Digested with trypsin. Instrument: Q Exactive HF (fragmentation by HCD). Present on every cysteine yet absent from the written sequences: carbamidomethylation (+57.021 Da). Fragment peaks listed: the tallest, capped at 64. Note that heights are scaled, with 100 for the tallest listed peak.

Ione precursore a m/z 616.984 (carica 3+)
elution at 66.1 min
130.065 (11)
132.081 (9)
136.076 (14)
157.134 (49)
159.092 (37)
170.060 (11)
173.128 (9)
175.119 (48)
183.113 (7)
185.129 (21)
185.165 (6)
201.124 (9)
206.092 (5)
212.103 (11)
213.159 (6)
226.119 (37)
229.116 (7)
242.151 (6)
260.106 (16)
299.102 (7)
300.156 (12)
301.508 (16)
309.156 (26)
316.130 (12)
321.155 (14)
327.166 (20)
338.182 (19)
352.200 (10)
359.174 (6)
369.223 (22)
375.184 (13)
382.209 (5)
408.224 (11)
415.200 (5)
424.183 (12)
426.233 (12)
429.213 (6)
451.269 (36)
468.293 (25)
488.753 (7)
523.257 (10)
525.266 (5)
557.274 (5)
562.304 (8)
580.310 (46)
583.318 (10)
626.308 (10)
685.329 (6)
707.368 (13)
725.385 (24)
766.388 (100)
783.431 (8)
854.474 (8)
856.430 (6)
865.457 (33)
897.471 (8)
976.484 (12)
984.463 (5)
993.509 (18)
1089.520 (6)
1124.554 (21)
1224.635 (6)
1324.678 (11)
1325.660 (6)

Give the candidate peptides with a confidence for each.
ALDPQTVMQVWELYR
Confidence in the match: 0.99

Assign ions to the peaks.
mz,ion
136.076,Imm-Y
157.134,a2
159.092,Imm-W
173.128,int. TV-CO
175.119,y1
183.113,int. TV-H2O
185.129,b2
201.124,int. TV
226.119,int. PQ
229.116,int. LD
260.106,int. MQ
300.156,b3
309.156,int. PQT-H2O
316.130,int. WE
321.155,y2-NH3
327.166,int. PQT
338.182,y2
359.174,int. VMQ
375.184,y5-NH3^2
415.200,int. VWE
426.233,int. PQTV
429.213,int. WEL
451.269,y3
488.753,y7-NH3^2
525.266,b5
557.274,int. PQTVM
562.304,y4-H2O
580.310,y4
626.308,b6
685.329,int. PQTVMQ
707.368,b7-H2O
725.385,b7
766.388,y5
856.430,b8
865.457,y6
976.484,y7-NH3
993.509,y7
1124.554,y8
1324.678,y10

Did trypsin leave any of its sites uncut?
Missed sites: 0.

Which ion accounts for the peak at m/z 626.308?
It is b6 at m/z 626.308: the first 6 residues (ALDPQT), charge 1+.

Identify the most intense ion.
That's y5 at m/z 766.388, in other words the last 5 residues (WELYR), charge 1+.

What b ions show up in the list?
b2, b3, b5, b6, b7 and b8.